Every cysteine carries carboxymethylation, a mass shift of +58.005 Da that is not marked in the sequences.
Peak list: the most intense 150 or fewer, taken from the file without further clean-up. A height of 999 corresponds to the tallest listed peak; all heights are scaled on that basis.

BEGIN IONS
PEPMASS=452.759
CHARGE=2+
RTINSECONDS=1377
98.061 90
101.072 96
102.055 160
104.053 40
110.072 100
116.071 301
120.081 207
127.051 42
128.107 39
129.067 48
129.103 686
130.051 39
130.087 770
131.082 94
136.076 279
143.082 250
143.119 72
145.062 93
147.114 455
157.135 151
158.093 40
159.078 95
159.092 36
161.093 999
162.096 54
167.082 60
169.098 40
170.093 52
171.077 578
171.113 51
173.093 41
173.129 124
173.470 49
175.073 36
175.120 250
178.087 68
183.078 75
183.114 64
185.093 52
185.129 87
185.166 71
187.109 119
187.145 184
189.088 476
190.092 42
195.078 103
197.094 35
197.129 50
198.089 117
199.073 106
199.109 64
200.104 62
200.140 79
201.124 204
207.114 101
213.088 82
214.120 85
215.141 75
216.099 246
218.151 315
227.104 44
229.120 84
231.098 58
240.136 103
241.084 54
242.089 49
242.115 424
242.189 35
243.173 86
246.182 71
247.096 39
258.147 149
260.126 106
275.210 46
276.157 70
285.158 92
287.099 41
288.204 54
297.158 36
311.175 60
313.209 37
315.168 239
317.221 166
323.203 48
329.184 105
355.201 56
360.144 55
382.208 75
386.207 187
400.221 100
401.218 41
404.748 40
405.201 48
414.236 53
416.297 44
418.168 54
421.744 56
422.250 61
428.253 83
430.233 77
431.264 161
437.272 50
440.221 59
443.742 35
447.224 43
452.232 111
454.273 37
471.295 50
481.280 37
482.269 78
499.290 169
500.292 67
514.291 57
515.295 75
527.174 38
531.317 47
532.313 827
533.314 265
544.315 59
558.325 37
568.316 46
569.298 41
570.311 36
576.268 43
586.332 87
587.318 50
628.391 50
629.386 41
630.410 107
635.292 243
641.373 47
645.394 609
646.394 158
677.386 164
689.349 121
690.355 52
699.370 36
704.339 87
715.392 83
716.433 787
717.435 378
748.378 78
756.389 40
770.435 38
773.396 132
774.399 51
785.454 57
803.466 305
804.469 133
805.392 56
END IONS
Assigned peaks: {"129.103": "y1-H2O", "130.087": "y1-NH3", "131.082": "internal-SA-CO", "143.119": "internal-VA-CO", "147.114": "y1", "157.135": "internal-AI-CO", "159.078": "internal-SA", "161.093": "a2", "162.096": "a2 iso1", "171.077": "b2-H2O", "171.113": "internal-VA", "185.129": "internal-AI", "187.145": "internal-IT-CO", "189.088": "b2", "190.092": "b2 iso1", "197.129": "internal-IT-H2O", "198.089": "internal-TN-H2O", "200.140": "y2-H2O", "201.124": "y2-NH3", "214.120": "internal-NV", "215.141": "internal-IT", "216.099": "internal-TN", "218.151": "y2", "242.115": "b3-H2O", "258.147": "y5-NH3^2", "260.126": "b3", "285.158": "internal-NVA", "297.158": "internal-TNV-H2O", "311.175": "internal-ITN-H2O", "315.168": "internal-TNV", "317.221": "y3", "323.203": "y6^2", "329.184": "internal-ITN", "355.201": "b4-H2O", "386.207": "internal-TNVA", "400.221": "internal-AITN", "414.236": "y4-NH3", "428.253": "internal-ITNV", "431.264": "y4", "532.313": "y5", "533.314": "y5 iso1", "645.394": "y6", "646.394": "y6 iso1", "716.433": "y7", "717.435": "y7 iso1", "785.454": "y8-H2O", "803.466": "y8", "804.469": "y8 iso1"}
Peptide: TSAITNVAK
Confidence: almost certain
Could also be: none in contention
Modified residues: none | Chemical formula: C38H69N11O14 | Share of listed intensity explained: 60% | Source protein: Death-associated protein-like 1 (Dapl1, Q9D757) | Position in protein: 48-56 | Taxon: Mus musculus | Neutral mass: 903.503 Da

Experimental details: Species of origin: Mus musculus. Recorded for this sample: material: CD4+ T cells. Proteins were digested with trypsin. Spectra from Orbitrap Fusion.